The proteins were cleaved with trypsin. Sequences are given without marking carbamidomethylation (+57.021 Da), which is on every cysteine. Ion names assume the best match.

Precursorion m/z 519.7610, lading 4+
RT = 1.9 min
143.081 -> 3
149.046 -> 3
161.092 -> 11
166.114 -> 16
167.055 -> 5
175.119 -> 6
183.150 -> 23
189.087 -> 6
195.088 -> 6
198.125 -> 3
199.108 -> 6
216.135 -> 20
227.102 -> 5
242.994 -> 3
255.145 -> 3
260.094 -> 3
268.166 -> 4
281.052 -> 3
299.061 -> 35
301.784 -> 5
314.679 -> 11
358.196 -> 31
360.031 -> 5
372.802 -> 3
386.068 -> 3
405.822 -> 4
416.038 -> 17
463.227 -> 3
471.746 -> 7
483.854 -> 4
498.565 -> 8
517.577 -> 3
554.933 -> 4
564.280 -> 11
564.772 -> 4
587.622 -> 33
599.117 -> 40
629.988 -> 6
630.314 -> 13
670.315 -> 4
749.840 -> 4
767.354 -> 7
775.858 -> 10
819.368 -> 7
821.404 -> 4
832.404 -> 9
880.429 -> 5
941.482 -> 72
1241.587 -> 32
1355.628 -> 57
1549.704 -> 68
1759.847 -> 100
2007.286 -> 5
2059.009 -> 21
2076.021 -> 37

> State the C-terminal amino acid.
Arginine [R].

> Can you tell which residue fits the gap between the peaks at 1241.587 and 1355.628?
Taking the difference yields 114.041, in agreement with asparagine (N), residue mass 114.043.

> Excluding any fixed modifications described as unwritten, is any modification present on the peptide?
Negative.

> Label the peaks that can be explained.
175.119 y1 +R, 166.114 y2++ +R, 314.679 y5++ +PAE, 358.196 y6++ +S, 941.482 y8 +PE, 564.280 y10++ +GE, 1241.587 y11 +N, 1355.628 y12 +N, 1549.704 y14 +GH, 554.933 y15+++ +I, 1759.847 y16 +P, 880.429 y16++, 629.988 y17+++ +K, 189.087 b2 +TS, 199.108 b4-NH3++, 161.092 a2, 2076.021 parent, 195.088 GH internal, 198.125 SK-H2O internal, 216.135 SK internal, 227.102 EP internal, 268.166 PIG internal

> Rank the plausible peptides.
TSKPIGHNNGEPESPAERR
How sure: 99%
Other possibilities: none

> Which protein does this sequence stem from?
Acid phosphatase-like protein (SMACR_00998, A0A8S8ZP76), residues 227 to 245.

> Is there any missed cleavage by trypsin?
Yes, 1: after R18.